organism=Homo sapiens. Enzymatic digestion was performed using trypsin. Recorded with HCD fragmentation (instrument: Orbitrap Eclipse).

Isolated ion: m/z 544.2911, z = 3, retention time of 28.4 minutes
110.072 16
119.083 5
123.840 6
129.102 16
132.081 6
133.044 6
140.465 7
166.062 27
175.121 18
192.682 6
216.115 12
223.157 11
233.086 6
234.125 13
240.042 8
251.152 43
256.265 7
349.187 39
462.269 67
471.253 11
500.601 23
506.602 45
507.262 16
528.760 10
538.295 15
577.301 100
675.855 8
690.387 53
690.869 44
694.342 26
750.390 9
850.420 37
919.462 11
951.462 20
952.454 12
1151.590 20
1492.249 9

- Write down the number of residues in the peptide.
  Number of residues: 14.

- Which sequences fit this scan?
  IHTKSITC(+57.02)LDISSR (confident)

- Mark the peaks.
  577.30 [y5]; 462.27 [y4]; 690.39 [y6]; 506.60 [y13^3]; 690.87 [y12^2]; 251.15 [b2]; 349.19 [y3]; 850.42 [y7]; 1151.59 [y10]; 951.46 [y8]; 175.12 [y1]; 110.07 [imm(H)]; 538.30 [p-H2O^3]; 471.25 [b8^2]; 223.16 [a2]; 750.39 [y13-H2O^2]; 133.04 [imm(C(cam))]